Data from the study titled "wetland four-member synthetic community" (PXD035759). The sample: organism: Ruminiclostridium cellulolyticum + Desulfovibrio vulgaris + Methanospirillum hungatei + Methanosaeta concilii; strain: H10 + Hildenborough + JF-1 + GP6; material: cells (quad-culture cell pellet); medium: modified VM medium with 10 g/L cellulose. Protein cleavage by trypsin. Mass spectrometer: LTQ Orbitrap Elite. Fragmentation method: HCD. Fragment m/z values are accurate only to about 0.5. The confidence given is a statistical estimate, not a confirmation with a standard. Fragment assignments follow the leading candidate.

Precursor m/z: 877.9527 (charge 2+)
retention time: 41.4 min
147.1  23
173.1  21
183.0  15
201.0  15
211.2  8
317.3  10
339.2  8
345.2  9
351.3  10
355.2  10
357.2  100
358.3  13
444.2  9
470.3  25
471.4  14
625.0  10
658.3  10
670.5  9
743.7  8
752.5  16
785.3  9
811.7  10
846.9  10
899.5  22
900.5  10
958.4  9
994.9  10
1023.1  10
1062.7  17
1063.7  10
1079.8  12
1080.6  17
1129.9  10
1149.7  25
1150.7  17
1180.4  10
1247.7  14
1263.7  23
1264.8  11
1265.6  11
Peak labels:
mz,ion
147.1,y1 +K
357.2,y3 +PI
470.3,y4 +L
670.5,y6 +TV
785.3,y7 +D
899.5,y8 +N
1062.7,y9 +Y
1149.7,y10 +S
1263.7,y11 +N
201.0,b2 +LS
345.2,b4 +GS
339.2,y3-H2O
183.0,b2-H2O
173.1,a2
317.3,a4
358.3,y3 13C
900.5,y8 13C
1063.7,y9 13C
1150.7,y10 13C
1264.8,y11 13C
Putative peptide: LSGSFNSYNDTVLPIK
Reliability: 0.99
Elemental formula: C79H123N19O26 | Share of listed intensity explained: 64% | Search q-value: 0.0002 | Protein match: SpoIID/LytB domain protein (Ccel_0527, B8I6L7) | Taxon: Ruminiclostridium cellulolyticum | Measured neutral mass: 1753.891 Da